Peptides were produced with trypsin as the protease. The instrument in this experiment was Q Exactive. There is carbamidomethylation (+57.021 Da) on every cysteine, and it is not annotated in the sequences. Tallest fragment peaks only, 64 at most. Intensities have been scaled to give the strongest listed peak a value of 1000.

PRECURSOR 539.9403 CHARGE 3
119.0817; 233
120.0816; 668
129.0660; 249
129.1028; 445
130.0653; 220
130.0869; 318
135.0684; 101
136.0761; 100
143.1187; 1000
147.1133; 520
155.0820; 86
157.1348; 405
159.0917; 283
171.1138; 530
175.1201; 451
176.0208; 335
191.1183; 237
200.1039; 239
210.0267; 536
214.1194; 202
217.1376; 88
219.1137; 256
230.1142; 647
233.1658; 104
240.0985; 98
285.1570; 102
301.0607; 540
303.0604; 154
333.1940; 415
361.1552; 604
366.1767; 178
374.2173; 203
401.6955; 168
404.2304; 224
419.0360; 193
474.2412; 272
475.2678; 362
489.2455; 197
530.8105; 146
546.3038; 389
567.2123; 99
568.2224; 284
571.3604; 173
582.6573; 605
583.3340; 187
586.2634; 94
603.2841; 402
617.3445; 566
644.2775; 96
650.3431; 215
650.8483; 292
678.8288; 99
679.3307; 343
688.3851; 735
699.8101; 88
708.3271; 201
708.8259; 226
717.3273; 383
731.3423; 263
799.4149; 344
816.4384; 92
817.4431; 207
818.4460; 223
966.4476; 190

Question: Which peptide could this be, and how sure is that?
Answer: TQMIEQAQAAAAAWK - firm, 99%

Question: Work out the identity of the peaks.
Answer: 147.1133 [y1] | 333.1940 [y2] | 404.2304 [y3] | 475.2678 [y4] | 546.3038 [y5] | 617.3445 [y6] | 688.3851 [y7] | 816.4384 [y8] | 230.1142 [b2] | 361.1552 [b3] | 474.2412 [b4] | 603.2841 [b5] | 731.3423 [b6] | 129.1028 [y1-H2O] | 130.0869 [y1-NH3] | 799.4149 [y8-NH3] | 214.1194 [internal AAA] | 285.1570 [internal AAAA] | 159.0917 [W immonium]

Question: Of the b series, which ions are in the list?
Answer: b2, b3, b4, b5 and b6.

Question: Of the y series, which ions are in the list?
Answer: y1, y2, y3, y4, y5, y6, y7 and y8.